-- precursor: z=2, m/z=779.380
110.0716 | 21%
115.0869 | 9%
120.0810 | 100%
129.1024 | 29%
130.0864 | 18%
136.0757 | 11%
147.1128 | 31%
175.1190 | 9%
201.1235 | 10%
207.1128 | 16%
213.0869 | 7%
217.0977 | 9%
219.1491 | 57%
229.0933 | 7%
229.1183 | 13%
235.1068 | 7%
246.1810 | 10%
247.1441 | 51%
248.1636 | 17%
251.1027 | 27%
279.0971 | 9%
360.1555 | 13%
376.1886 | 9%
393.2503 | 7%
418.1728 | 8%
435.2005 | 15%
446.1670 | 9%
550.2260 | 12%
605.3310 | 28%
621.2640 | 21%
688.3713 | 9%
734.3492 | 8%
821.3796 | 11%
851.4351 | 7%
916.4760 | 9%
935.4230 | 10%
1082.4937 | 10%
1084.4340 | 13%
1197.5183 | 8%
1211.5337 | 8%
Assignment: VFVEFNSIADC[Carbamidomethyl]QK via the M+1 peak [fairly high, 90%]
PTMs: carbamidomethylation on C11
Calculated monoisotopic mass: 1555.7341 Da
Matched intensity: 62%
Backbone bonds with an ion: 10 of 12
Precursor neutral mass: 1556.745 Da (M+1 peak)
Residues the ladder does not order: V1-F2, C11-Q12
What each peak is: {"y1": 147.1128, "y3": 435.2005, "y4": 550.2260, "y5": 621.2640, "y6": 734.3492, "y7": 821.3796, "y8": 935.4230, "y9": 1082.4937, "y10": 1211.5337, "b2": 247.1441, "y1-H2O": 129.1024, "y1-NH3": 130.0864, "y3-NH3": 418.1728, "a2": 219.1491, "int(SI)": 201.1235, "int(VE)": 229.1183, "int(FVE)": 376.1886, "imm. F": 120.0810}

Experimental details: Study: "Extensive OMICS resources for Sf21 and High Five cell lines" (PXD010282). Species listed for the study: Spodoptera frugiperda and Trichoplusia ni. Protease for the digest: trypsin. Charge deconvolution was applied to those fragments whose charge was readable.